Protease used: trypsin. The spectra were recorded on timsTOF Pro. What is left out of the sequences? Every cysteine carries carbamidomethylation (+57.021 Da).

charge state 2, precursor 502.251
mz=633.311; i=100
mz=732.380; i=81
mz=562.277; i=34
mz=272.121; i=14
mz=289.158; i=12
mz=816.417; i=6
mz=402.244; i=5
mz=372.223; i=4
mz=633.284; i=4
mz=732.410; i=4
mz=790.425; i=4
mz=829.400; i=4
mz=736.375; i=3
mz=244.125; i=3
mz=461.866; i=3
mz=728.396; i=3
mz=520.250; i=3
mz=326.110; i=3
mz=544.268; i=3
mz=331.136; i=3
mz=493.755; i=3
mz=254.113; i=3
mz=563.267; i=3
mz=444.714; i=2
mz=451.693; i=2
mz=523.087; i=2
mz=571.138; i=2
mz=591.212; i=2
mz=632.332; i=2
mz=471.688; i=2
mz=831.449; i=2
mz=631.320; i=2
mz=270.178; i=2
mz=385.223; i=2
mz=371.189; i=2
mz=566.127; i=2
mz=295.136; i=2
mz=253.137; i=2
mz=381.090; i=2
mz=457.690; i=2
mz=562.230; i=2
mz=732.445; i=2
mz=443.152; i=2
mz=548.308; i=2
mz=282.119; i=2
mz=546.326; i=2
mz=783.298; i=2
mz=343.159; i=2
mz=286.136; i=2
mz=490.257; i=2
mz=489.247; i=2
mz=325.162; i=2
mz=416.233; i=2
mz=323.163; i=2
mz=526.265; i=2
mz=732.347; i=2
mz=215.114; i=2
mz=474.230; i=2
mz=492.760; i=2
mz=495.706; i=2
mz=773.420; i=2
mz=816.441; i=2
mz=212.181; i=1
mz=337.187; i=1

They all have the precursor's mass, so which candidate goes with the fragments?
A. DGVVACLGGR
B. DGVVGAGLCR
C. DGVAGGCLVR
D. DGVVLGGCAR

Answer: A
Matched b and y ions stand at 10 for A, 7 for B, 6 for C and 7 for D.

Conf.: near certain, 99%
Peak labels: 215.11: y2-17; 244.13: a3; 254.11: b3-18; 270.18: int(VVA); 272.12: b3; 289.16: y3; 371.19: b4; 385.22: y4-17; 402.24: y4; 416.23: y8^2; 562.28: y5; 633.31: y6; 732.38: y7; 829.40: b9; 831.45: y8